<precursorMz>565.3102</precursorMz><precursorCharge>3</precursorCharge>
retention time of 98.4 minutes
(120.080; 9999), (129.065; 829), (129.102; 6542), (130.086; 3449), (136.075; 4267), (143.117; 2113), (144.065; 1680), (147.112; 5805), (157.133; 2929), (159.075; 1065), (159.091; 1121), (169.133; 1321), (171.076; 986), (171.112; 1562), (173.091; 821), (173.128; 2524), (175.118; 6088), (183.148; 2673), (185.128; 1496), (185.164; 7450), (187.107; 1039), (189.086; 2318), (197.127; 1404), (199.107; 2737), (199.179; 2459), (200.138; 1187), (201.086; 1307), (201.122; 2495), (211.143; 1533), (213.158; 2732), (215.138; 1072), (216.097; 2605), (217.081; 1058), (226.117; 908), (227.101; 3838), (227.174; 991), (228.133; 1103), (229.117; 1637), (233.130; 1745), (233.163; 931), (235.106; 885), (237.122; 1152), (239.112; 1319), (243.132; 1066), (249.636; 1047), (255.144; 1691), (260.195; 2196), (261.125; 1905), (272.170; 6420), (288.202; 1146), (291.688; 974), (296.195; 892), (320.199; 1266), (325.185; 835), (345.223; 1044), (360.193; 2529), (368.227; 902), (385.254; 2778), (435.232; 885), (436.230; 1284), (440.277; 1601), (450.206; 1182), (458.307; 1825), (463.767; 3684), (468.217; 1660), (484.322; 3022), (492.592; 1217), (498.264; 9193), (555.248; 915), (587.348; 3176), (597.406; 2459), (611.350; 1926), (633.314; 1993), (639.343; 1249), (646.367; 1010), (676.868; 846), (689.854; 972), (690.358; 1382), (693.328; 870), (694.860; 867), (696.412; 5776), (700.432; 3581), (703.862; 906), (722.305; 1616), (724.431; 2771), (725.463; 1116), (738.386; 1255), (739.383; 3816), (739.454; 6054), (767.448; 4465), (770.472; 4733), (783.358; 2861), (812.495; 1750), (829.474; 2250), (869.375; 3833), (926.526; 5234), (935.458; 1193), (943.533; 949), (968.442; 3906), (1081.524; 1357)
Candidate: THSAASIDVSQLVPIR
Estimated confidence: probable, 90%
Elemental formula: C73H124N22O24
Monoisotopic mass: 1692.9159 Da
Intensity explained: 12%
Bonds covered: 11 of 15
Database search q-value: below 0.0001
Protein match: Rho/rac guanine nucleotide exchange factor (GEF) 18a (arhgef18a, A0A671Z001)
Residues the ladder does not order: T1-H2, S3-A5, I7-D8
Identified fragments:
  175.118 y1
  239.112 b2
  288.202 y2
  368.227 y3-NH3
  385.254 y3
  450.206 b5-H2O
  468.217 b5
  484.322 y4
  555.248 b6
  597.406 y5
  694.860 b14-H2O²⁺
  703.862 b14²⁺
  725.463 y6
  783.358 b8
  812.495 y7

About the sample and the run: The biological source of the sample is Sparus aurata. The sample: material: skin mucus; treatment: hypoxia. The digest was prepared with trypsin. The measurements were made on Q Exactive.